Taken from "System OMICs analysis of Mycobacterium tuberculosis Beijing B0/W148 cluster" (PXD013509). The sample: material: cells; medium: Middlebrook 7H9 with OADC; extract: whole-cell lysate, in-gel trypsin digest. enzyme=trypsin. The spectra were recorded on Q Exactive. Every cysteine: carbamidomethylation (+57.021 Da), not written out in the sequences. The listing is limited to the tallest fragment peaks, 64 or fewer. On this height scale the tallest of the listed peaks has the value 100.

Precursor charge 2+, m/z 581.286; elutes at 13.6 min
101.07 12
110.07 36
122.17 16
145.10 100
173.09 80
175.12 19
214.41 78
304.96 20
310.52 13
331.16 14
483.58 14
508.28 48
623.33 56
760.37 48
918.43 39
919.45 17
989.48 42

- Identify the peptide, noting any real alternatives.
  TAAGTHDYAVR, near certain, 99%

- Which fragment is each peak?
  145.10: a2, 173.09: b2, 623.33: y5, 508.28: y4, 760.37: y6, 989.48: y9, 918.43: y8, 110.07: imm. H, 175.12: y1

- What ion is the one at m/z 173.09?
  Peak m/z 173.09 -> b2: the first 2 residues (TA), charge 1+.

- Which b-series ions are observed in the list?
  b2.

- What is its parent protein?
  Uncharacterized protein Rv2927c (Rv2927c, P9WL15), residues 235 to 245.